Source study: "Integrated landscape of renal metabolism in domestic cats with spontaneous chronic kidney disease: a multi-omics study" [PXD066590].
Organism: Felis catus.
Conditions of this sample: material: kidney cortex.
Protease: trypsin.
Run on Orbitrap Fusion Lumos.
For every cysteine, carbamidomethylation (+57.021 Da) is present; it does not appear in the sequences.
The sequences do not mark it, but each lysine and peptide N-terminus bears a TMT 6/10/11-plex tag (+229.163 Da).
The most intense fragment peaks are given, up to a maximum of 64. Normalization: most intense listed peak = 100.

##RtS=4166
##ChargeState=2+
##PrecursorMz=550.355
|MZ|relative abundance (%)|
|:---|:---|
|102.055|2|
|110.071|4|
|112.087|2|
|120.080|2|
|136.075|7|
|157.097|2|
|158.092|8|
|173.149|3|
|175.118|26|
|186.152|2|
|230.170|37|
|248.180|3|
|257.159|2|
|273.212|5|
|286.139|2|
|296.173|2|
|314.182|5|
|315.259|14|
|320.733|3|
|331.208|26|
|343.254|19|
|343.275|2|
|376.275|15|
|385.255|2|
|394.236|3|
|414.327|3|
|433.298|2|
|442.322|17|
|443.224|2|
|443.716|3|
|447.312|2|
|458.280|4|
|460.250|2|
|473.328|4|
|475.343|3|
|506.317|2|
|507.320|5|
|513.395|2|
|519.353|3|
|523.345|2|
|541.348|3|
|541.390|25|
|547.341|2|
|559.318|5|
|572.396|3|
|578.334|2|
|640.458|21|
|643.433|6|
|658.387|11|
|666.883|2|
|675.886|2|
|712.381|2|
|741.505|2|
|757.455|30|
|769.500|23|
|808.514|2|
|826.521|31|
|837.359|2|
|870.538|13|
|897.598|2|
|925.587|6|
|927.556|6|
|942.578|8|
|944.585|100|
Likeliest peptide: IVVVEGVR
ID confidence: 99%
Other candidates: none close
Share of listed intensity explained: 59%
Backbone bonds with an ion: 7 of 7
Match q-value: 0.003
From protein: Trifunctional enzyme subunit beta, mitochondrial (HADHB, A0ABI7XL76)
Location: 89-96
Neutral mass: 1098.695 Da
Specificity: one end was not made by the enzyme
Residues the ladder does not order: none
Peak assignments: 175.118 y1, 331.208 y3, 460.250 y4, 559.318 y5, 658.387 y6, 757.455 y7, 343.254 b1, 442.322 b2, 541.390 b3, 640.458 b4, 769.500 b5, 826.521 b6, 925.587 b7, 158.092 y1-NH3, 257.159 y2-NH3, 314.182 y3-NH3, 443.224 y4-NH3, 808.514 b6-H2O, 315.259 a1, 414.327 a2, 513.395 a3, 741.505 a5, 897.598 a7, 541.348 prec-H2O++, 157.097 internal GV, 286.139 internal VEG, 102.055 imm(E), 112.087 imm(R-NH3), 230.170 intact tag